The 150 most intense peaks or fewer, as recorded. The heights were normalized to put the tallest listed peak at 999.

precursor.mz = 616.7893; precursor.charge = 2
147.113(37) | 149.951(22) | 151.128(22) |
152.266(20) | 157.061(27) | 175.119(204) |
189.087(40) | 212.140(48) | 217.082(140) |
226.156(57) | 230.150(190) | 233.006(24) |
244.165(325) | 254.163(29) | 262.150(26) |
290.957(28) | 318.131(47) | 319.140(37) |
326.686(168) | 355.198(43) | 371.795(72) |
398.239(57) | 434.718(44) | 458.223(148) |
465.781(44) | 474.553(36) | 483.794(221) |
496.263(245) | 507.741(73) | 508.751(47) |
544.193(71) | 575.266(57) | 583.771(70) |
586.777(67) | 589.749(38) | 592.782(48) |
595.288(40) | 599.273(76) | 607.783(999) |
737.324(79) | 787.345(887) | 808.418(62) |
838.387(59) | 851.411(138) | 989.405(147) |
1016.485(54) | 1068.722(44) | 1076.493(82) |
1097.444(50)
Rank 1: SETKPDSDEPK
Reliability: near certain
Error: +5.9 ppm; Intensity explained: 58%; Bond coverage: 6 of 10; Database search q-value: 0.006; Observed mass: 1231.564 Da; Residues whose order the peaks leave open: S1-E2, P5-D6, S7-E9
Peak assignments: y1 (147.113), a2 (189.087), int TK-H2O (212.140), b2 (217.082), y2-H2O (226.156), int TK (230.150), y2 (244.165), b3 (318.131), y3-H2O (355.198), y8^2 (458.223), y9^2 (508.751), y5 (575.266), parent-H2O^2 (607.783), y7 (787.345), b9 (989.405), y9 (1016.485)

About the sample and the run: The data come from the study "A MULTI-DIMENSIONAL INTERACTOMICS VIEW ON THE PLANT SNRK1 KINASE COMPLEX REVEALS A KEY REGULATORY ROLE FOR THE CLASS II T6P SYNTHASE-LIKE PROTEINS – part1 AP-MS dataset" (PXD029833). Derived from Arabidopsis thaliana. The protease used was trypsin.